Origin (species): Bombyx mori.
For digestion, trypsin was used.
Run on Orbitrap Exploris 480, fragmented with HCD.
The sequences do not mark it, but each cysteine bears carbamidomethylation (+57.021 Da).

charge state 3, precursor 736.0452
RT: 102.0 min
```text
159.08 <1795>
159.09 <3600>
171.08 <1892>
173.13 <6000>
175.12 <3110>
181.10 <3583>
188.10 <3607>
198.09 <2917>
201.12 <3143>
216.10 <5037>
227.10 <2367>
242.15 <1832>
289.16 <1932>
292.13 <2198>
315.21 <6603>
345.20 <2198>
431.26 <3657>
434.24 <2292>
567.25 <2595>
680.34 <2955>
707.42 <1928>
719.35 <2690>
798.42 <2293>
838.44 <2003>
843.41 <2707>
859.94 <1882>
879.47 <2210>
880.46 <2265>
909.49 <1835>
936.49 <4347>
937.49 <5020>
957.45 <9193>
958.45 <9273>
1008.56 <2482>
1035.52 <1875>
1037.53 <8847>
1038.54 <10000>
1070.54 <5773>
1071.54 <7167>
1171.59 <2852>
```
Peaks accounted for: 1038.54 (y10 isotope), 958.45 (b8 isotope), 957.45 (b8), 1037.53 (y10), 1071.54 (b9 isotope), 173.13 (a2), 1070.54 (b9), 216.10 (internal TGG), 937.49 (y17-H2O++), 936.49 (y9), 431.26 (y4), 201.12 (b2), 680.34 (b6), 198.09 (internal TGG-H2O), 843.41 (b7), 567.25 (b5), 880.46 (y16-NH3++), 879.47 (y8), 159.08 (internal TG)
ID: SINDHLYNLVTGGDYINAVK, 99%
Chemical formula: C98H152N26O32 | Mass error: +3.2 ppm | Share of listed intensity explained: 63% | Bonds covered: 10 of 19 | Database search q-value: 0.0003 | Precursor neutral mass: 2205.114 Da | Order taken from the database: S1-I2, N3-H5, G13-I16, N17-K20